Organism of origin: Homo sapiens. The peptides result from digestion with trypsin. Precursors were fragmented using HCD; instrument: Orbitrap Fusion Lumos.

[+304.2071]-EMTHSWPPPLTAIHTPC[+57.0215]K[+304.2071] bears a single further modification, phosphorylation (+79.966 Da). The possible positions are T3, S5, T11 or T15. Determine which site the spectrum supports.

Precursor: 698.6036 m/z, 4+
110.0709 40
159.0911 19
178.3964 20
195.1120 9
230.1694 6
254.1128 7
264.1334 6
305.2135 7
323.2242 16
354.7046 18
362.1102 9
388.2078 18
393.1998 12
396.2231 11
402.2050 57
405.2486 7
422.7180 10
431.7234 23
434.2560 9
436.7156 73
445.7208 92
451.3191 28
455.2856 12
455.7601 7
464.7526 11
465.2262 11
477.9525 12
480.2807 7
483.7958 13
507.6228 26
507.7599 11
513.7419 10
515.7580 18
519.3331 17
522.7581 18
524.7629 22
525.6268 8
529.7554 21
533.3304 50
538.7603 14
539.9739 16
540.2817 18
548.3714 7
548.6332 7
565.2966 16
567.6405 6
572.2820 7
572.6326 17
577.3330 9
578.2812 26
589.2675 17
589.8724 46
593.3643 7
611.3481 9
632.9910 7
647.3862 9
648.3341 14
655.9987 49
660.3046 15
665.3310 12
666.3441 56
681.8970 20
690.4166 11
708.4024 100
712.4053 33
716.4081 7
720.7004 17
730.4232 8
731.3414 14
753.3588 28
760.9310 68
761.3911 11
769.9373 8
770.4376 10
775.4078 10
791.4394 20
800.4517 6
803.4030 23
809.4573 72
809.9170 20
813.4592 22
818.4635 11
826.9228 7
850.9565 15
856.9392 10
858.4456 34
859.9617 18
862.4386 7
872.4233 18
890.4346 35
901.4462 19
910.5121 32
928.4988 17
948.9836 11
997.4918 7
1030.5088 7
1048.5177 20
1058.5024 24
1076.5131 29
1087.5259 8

There is a fit between y5(2+) at 513.7419 and b12(2+) at 826.9228 and T15, and none between y5(2+) at 513.7419 and b12(2+) at 826.9228 and T11. Take b5(2+) at 445.7208, y12(2+) at 858.4456 and b5 at 890.4346: this evidence fits T15 and not S5. b4(2+) at 402.2050, b5(2+) at 445.7208 and b3 at 666.3441 can be explained by T15 but not by T3. Answer: T15 ([+304.2071]-EMTHSWPPPLTAIHT[+79.9663]PC[+57.0215]K[+304.2071]).

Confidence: 99%
Assignments:
- 451.3191: y1
- 611.3481: y2
- 708.4024: y3
- 354.7046: y3(2+)
- 513.7419: y5(2+)
- 761.3911: y10(2+)
- 809.9170: y11(2+)
- 540.2817: y11(3+)
- 858.4456: y12(2+)
- 572.6326: y12(3+)
- 434.2560: b1
- 565.2966: b2
- 666.3441: b3
- 803.4030: b4
- 402.2050: b4(2+)
- 890.4346: b5
- 445.7208: b5(2+)
- 1076.5131: b6
- 538.7603: b6(2+)
- 826.9228: b12(2+)
- 791.4394: y4-H3PO4
- 396.2231: y4-H3PO4(2+)
- 928.4988: y5-H3PO4
- 464.7526: y5-H3PO4(2+)
- 712.4053: y10-H3PO4(2+)
- 760.9310: y11-H3PO4(2+)
- 809.4573: y12-H3PO4(2+)
- 648.3341: b3-H2O
- 393.1998: b4-H2O(2+)
- 872.4233: b5-H2O
- 436.7156: b5-H2O(2+)
- 1058.5024: b6-H2O
- 529.7554: b6-H2O(2+)
- 578.2812: b7-H2O(2+)
- 775.4078: a4
- 862.4386: a5
- 1048.5177: a6
- 195.1120: PP internal
- 405.2486: PPPL internal
- 480.2807: PPLTA internal
- 577.3330: PPPLTA internal
- 593.3643: PPLTAI internal
- 110.0709: imm(H)
- 159.0911: imm(W)
- 305.2135: intact tag